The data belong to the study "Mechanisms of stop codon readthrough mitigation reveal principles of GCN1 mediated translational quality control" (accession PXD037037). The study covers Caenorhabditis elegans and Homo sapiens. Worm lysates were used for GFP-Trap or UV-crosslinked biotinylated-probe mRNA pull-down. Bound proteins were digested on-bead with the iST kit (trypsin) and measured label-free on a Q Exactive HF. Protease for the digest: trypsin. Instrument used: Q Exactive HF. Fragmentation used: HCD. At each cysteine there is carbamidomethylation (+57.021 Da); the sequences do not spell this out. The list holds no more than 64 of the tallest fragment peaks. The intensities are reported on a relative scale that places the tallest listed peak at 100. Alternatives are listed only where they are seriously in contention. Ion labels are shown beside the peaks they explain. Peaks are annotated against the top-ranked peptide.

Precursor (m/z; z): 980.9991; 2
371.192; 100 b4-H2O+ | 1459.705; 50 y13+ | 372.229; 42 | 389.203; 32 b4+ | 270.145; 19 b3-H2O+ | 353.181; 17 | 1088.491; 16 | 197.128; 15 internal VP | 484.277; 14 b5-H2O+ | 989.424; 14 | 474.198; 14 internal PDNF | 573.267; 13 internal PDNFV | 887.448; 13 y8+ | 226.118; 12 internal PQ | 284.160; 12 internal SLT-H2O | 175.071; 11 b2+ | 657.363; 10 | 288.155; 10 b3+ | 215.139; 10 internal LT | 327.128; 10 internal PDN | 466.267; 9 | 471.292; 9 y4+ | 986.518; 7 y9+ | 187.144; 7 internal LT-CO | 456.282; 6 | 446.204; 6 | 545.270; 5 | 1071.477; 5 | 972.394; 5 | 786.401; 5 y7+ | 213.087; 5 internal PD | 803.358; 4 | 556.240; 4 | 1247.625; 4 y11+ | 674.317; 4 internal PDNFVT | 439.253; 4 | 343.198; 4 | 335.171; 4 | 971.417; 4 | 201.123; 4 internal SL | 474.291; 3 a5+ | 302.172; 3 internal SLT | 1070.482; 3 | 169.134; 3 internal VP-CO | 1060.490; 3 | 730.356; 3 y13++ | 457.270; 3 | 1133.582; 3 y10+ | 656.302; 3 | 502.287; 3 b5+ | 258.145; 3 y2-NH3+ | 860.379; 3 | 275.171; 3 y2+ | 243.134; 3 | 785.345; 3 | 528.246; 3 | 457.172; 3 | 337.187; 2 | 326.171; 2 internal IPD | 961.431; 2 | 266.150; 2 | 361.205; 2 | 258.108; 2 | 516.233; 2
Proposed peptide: SSLTIPDNFVTEGEVPQK (99%)
Modified residues: none
Molecular formula: C86H137N21O31
Monoisotopic mass: 1959.9789 Da
Precursor mass error: +2.4 ppm
Matched intensity: 67%
Protein: Transthyretin-like family protein (ttr-59, H2KYJ2)
Position in protein: 105-122
Organism: Caenorhabditis elegans
Residues whose order the peaks leave open: P6-D7, E12-E14, V15-P16, Q17-K18